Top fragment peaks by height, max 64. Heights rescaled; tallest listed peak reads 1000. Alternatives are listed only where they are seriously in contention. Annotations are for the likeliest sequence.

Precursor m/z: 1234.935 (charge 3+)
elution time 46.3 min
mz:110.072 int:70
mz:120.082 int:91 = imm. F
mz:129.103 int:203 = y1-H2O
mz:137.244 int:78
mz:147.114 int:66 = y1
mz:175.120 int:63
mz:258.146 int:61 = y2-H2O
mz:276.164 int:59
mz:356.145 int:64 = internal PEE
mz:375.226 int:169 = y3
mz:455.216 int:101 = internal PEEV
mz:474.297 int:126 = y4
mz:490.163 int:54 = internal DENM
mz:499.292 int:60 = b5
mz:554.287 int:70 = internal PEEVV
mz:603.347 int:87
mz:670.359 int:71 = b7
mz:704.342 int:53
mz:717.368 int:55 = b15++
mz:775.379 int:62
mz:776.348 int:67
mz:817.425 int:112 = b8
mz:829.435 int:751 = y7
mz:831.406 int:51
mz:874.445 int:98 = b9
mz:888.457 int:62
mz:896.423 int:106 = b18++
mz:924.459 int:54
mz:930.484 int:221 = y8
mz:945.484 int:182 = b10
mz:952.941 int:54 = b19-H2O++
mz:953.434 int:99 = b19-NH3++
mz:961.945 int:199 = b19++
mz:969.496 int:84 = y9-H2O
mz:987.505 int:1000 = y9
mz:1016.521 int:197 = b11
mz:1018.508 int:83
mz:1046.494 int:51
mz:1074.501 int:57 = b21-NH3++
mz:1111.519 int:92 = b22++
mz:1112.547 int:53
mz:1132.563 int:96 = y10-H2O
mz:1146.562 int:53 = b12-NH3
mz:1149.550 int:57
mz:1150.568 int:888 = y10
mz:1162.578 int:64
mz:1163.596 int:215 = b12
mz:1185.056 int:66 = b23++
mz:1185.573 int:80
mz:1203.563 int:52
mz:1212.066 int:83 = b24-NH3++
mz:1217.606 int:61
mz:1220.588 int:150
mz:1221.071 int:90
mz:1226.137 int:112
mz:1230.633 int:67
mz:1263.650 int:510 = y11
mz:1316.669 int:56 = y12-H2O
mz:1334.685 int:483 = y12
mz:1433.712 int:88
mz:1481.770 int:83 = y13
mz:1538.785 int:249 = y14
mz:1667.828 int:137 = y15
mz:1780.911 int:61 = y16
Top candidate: AGLKEGNFGAAFGNVDENMLEGFALYGTPEEVVEK, probability 99%
Molecular formula: C165H248N40O55S; Theoretical neutral mass: 3701.7559 Da; Intensity explained: 81%; Cleavages seen: 22 of 34; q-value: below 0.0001; Protein match: 5,10-methylenetetrahydromethanopterin reductase (mer, Q6M159); Location: 249-283; Protein's organism: Methanococcus maripaludis; Order taken from the database: A1-E5, G6-N7, G13-V15, D16-N18, P29-E31, V33-E34

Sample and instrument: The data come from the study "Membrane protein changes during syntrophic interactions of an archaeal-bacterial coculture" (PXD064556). The study's record names Nitratidesulfovibrio vulgaris str. Hildenborough and Methanococcus maripaludis S2. Conditions of this sample: material: whole cells; medium: CCMA medium, anaerobic, 37 °C; time: stationary phase. Proteolytic enzyme: trypsin. MS/MS on Orbitrap Exploris 480, fragmentation by HCD.